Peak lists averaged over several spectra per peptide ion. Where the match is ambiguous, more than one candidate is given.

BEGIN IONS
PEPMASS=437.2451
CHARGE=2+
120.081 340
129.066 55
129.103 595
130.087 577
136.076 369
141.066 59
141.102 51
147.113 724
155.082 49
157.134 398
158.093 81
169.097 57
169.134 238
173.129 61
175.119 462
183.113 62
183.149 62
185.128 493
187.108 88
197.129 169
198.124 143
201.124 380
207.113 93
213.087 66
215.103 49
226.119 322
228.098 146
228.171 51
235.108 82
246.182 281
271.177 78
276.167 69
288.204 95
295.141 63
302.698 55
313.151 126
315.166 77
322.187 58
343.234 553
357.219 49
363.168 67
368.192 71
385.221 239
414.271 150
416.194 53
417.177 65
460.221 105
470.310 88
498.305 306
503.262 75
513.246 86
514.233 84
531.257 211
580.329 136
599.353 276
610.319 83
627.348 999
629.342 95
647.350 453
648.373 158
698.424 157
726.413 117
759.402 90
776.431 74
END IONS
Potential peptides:
1. PQSFAPVK: 0.99
PTMs: none
Elemental formula: C41H64N10O11
Calculated monoisotopic mass: 872.4756 Da
Intensity explained: 40%
Backbone bonds with an ion: 7 of 7
Source protein: Membrane-bound lytic murein transglycosylase A (mltA, P0A935)
Protein positions: 258-265
Stretches of unproven order: none
Peak labels: immonium F (120.08); y(1)-H2O (129.10); y(1)-NH3 (130.09); y(1) (147.11); a(2) (198.12); b(2) (226.12); y(2)-H2O (228.17); y(2) (246.18); b(3)-H2O (295.14); b(3) (313.15); y(3) (343.23); int(QSF) (363.17); y(4) (414.27); b(4) (460.22); a(5) (503.26); b(5)-H2O (513.25); b(5)-NH3 (514.23); b(5) (531.26); y(6) (648.37); y(7)-NH3 (759.40); y(7) (776.43)

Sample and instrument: Source organism: Escherichia coli. Peptides were fragmented with HCD.